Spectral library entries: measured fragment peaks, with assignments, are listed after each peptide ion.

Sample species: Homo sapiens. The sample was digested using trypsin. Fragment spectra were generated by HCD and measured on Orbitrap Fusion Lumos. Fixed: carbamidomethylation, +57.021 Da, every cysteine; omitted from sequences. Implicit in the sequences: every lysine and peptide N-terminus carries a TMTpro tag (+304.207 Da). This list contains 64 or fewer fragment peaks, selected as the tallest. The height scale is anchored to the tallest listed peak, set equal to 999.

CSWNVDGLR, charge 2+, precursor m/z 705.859
158.092 41 y1-NH3
175.119 183 y1
178.242 32
230.170 142
232.177 36
305.214 83 whole tag
310.187 33
328.198 44 y3-NH3
345.224 999 y3
390.303 48
418.298 125
443.225 43 y4-NH3
451.320 153
465.245 75 b1
507.273 36
517.367 68
552.277 73 b2
564.403 52
651.901 36
652.402 48
656.335 38 y6-NH3
673.363 36 y6
678.446 118
696.854 53 precursor-H2O(2+)
696.939 44
697.346 41 precursor-NH3(2+)
733.441 99
734.399 44
738.356 71 b3
793.383 66
793.474 53
847.483 74
852.398 139 b4
859.441 39 y7
894.520 69
946.472 90 y8
951.466 80 b5
960.567 101
993.589 85
1066.493 416 b6
1106.500 44
1123.514 91 b7
1179.540 40
1181.548 98
1181.715 59
1233.552 51
1235.561 73
1236.581 34
1238.568 83
1238.740 38
1249.574 52
1249.750 59
1250.577 501
1250.747 110
1252.583 530
1252.757 99
1253.582 566
1253.758 120
1254.760 164
1255.594 560
1255.764 341
1279.576 34
1280.575 68
1284.591 33
Est. probability: 99%

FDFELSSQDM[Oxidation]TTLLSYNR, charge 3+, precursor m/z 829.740
120.081 465 Imm-F
136.075 309 Imm-Y
175.119 173 y1
178.244 103
181.097 113
226.118 121
230.170 172
245.095 208
305.214 416 whole tag
320.124 115
355.161 169
388.287 302
390.303 101
418.298 478
451.319 774
522.356 388
539.257 450 y4
559.736 137
565.333 276
566.346 351
567.309 306 b2
581.361 189
624.258 337
637.383 550
652.341 345 y5
652.399 176
669.425 219
714.378 281 b3
750.467 153
765.424 250 y6
767.425 401
780.457 133
789.461 279
797.890 179
798.467 111
843.419 999 b4
850.461 182
866.471 276 y7
868.473 318
873.499 102
893.354 381
909.502 101
948.425 189
956.503 455 b5
967.519 218 y8
987.543 174
1015.540 148 a6
1028.557 129
1043.534 186 b6
1050.552 150 y9-CH4SO
1061.510 204
1072.562 107
1149.601 122
1150.604 191
1165.582 216 y10-CH4SO
1174.592 115
1187.590 389
1188.591 465
1214.604 140
1229.577 125 y10
1247.506 160
1279.649 103
1350.683 300
1414.687 145
Est. probability: 99%

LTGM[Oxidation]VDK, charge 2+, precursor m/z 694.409
178.240 11
230.170 77
232.176 16
233.180 19
276.215 15
305.214 65 whole tag
348.256 29
376.287 13
388.288 14
390.303 45 a1
418.298 119 b1
451.319 129 y1
519.345 42 b2
566.346 55 y2
576.366 29 b3
627.370 10
641.386 24
651.738 16
653.403 18
659.404 31 b4-CH4SO
662.409 999 precursor-CH4SO(2+)
665.414 33 y3
672.736 14
685.404 19 precursor-H2O(2+)
686.896 22
704.462 55
723.402 16 b4
748.452 13 y4-CH4SO
758.473 25 b5-CH4SO
805.473 44 y5-CH4SO
822.470 14 b5
869.471 20 y5
873.498 69 b6-CH4SO
891.511 12
906.520 84 y6-CH4SO
937.497 37 b6
970.518 40 y6
1019.604 25
1094.647 33
1148.670 10
1150.681 11
1151.675 13
1158.644 26
1162.674 63
1163.676 99
1166.685 95
1168.693 174
1214.676 10
1215.677 16
1226.672 37
1227.671 51
1230.682 50
1231.686 55
1232.691 104
Est. probability: 99%